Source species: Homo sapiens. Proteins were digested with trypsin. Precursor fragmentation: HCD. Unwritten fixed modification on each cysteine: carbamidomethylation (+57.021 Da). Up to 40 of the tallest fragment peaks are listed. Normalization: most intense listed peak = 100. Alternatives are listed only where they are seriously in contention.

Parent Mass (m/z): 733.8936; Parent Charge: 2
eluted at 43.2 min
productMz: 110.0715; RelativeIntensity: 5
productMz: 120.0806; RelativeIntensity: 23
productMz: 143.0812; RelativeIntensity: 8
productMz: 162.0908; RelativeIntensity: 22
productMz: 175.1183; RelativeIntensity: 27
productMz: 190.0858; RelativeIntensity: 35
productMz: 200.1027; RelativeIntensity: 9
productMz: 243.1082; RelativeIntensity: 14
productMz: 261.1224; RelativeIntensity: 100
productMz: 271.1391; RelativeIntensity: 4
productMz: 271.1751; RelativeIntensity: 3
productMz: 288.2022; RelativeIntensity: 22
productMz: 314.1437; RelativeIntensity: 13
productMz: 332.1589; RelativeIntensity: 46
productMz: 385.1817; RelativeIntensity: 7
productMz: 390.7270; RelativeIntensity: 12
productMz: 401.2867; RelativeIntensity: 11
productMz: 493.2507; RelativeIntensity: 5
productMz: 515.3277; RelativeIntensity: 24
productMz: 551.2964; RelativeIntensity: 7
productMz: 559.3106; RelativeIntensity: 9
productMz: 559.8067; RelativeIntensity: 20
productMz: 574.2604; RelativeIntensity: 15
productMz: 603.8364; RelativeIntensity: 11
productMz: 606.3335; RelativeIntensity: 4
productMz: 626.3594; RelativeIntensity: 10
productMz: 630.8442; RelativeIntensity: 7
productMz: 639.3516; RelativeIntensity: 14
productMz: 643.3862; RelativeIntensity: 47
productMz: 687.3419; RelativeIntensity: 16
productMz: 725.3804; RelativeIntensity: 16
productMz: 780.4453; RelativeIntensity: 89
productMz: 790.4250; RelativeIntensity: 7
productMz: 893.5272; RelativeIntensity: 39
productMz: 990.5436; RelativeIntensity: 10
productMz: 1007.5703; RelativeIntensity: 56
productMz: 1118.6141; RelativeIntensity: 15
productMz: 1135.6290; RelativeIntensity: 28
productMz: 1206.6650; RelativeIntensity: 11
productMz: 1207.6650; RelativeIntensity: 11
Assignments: 110.0715: H immonium, 120.0806: F immonium, 143.0812: int. AA, 162.0908: a1, 175.1183: y1, 190.0858: b1, 200.1027: int. AQ, 243.1082: int. QN, 261.1224: b2, 271.1391: int. AAQ, 271.1751: y2-NH3, 288.2022: y2, 314.1437: int. AQN, 332.1589: b3, 385.1817: int. AAQN, 390.7270: y6 2+, 401.2867: y3, 493.2507: int. QNLH, 515.3277: y4, 559.8067: y9-NH3 2+, 574.2604: b5, 603.8364: y10 2+, 626.3594: y5-NH3, 630.8442: y11-NH3 2+, 639.3516: y11 2+, 643.3862: y5, 687.3419: b6, 725.3804: precursor-NH3 2+, 780.4453: y6, 893.5272: y7, 990.5436: y8-NH3, 1007.5703: y8, 1135.6290: y9, 1206.6650: y10, 1207.6650: y10 isotope
Candidates:
1. [Acetyl]-FAAQNLHQNLIR (confidence 99%)
PTMs: acetylation on the N-terminus | Chemical formula: C65H103N21O18 | Backbone bonds with an ion: 11 of 11 | Protein: Integrin-linked kinase-associated serine/threonine phosphatase 2C (ILKAP, Q9H0C8) | Measured neutral mass: 1465.773 Da | Order not shown by the fragments: none